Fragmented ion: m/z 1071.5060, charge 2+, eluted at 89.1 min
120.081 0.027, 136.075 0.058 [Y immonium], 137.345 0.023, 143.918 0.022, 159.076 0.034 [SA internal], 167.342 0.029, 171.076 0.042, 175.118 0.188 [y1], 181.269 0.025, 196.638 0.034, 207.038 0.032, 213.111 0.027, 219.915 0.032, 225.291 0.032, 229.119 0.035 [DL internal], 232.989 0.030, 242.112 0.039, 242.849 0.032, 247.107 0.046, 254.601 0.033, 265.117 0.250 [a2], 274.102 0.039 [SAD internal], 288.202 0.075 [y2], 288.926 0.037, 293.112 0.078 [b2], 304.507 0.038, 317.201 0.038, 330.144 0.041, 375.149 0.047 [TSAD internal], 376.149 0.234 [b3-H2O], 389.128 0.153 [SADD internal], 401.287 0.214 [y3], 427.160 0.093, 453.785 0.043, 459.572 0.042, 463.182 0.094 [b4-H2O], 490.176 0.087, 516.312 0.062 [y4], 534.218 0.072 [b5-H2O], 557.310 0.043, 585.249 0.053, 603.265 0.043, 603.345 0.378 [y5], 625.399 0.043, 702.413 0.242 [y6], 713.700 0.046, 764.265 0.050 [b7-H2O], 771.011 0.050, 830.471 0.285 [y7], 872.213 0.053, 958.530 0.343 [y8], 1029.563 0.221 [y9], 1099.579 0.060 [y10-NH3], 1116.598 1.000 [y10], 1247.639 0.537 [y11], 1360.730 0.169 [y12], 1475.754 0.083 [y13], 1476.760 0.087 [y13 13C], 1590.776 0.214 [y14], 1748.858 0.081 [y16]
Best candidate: EYTSADDLMSAQQVSDLLR - very strong
Formula: C89H144N24O35S | Matched intensity: 81% | Bond coverage: 16 of 18 | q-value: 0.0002 | Protein's organism: Candidatus Thiodictyon | Observed mass: 2140.997 Da | Order not shown by the fragments: E1-Y2, S4-A5

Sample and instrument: Source organism: Candidatus Thiodictyon syntrophicum str. Cad16. Cell pellets lysed in sodium deoxycholate, sonicated, digested with iST kit; nanoLC C18 column, Q Exactive DDA, label-free quantification with MaxQuant. Cleaved with trypsin. Instrument: Q Exactive (fragmentation by HCD).